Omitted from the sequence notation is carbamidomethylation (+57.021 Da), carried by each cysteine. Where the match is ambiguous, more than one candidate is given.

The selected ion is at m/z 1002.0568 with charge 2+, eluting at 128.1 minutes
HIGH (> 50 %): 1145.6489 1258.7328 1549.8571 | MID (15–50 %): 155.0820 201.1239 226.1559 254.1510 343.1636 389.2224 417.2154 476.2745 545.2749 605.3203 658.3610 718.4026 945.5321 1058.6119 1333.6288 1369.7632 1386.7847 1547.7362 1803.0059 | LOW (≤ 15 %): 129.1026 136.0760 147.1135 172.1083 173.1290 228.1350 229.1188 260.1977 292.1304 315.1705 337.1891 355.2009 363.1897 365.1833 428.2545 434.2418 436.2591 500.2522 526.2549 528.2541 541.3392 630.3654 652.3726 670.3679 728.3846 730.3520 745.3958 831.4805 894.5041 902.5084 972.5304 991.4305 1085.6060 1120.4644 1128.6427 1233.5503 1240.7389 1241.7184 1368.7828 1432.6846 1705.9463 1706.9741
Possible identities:
  SLPGVYQISLNLLESELK - near certain
PTMs: none
Chemical formula: C91H151N21O29
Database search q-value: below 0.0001
Precursor neutral mass: 2002.099 Da
Order not shown by the fragments: S1-L2, S15-E16
Peaks accounted for:
- y1, 147.1135
- y2, 260.1977
- y4, 476.2745
- y5, 605.3203
- y6, 718.4026
- y7, 831.4805
- y8, 945.5321
- y9, 1058.6119
- y10, 1145.6489
- y11, 1258.7328
- y12, 1386.7847
- y13, 1549.8571
- y15, 1705.9463
- y16, 1803.0059
- b2, 201.1239
- b4, 355.2009
- b7, 745.3958
- y1-18, 129.1026
- y11-18, 1240.7389
- y11-17, 1241.7184
- y12-18, 1368.7828
- y12-17, 1369.7632
- b4-18, 337.1891
- b5-18, 436.2591
- a2, 173.1290
- int PG, 155.0820
- int LN, 228.1350
- int PGV, 254.1510
- int YQ, 292.1304
- int SLN, 315.1705
- int PGVY, 417.2154
- int ISLN, 428.2545
- int PGVYQ, 545.2749
- int PGVYQI, 658.3610
- immonium Y, 136.0760

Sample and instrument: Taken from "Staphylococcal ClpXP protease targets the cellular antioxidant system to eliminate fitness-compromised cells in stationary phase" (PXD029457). The sample originates from Staphylococcus aureus. Proteins were subjected to digestion with trypsin. Instrument | Orbitrap Fusion Lumos.